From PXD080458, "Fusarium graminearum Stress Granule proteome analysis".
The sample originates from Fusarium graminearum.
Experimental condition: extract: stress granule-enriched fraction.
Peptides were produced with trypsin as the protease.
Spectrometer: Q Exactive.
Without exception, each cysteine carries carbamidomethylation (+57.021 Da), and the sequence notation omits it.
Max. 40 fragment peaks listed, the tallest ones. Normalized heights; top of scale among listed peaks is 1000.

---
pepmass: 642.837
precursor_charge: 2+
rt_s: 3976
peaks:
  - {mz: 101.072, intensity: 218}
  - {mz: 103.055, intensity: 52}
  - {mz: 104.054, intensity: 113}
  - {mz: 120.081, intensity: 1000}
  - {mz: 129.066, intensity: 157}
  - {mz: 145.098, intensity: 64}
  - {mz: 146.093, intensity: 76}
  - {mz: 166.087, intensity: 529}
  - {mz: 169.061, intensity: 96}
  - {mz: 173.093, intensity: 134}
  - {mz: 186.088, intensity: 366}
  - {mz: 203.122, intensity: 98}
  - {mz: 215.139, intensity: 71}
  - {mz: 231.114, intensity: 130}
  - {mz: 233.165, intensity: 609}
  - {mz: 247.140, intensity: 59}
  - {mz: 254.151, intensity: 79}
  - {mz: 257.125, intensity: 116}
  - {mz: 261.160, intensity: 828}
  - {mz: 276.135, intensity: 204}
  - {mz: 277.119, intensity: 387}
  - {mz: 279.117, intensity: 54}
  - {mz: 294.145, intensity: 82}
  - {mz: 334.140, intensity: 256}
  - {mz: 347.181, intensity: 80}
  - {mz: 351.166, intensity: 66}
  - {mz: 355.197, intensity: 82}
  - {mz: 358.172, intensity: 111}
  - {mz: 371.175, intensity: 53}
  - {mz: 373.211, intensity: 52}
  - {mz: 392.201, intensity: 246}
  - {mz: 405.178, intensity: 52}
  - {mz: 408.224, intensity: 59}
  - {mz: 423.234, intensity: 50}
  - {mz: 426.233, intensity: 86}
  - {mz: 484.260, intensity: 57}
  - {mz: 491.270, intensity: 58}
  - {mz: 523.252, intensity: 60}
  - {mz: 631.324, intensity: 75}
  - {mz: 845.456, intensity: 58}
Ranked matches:
  LFMVGTLTAGQF (prob. 0.99)
Modifications: none | Elemental formula: C60H93N13O16S | Cleavages seen: 7 of 11 | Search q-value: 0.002 | Termini: one end was not made by the enzyme
Peak annotations: {"imm(Q)": 101.072, "imm(M)": 104.054, "imm(F)": 120.081, "AG internal": 129.066, "TA-CO internal": 145.098, "y1": 166.087, "TA internal": 173.093, "GQ internal": 186.088, "MV-CO internal": 203.122, "TL internal": 215.139, "MV internal": 231.114, "a2": 233.165, "AGQ internal": 257.125, "b2": 261.160, "y2-H2O": 276.135, "y2-NH3": 277.119, "FM internal": 279.117, "y2": 294.145, "y3-NH3": 334.140, "y3": 351.166, "TAGQ internal": 358.172, "GTLT internal": 373.211, "b3": 392.201, "y4-NH3": 405.178, "b4": 491.270, "y5": 523.252, "b6-H2O": 631.324, "b8-H2O": 845.456}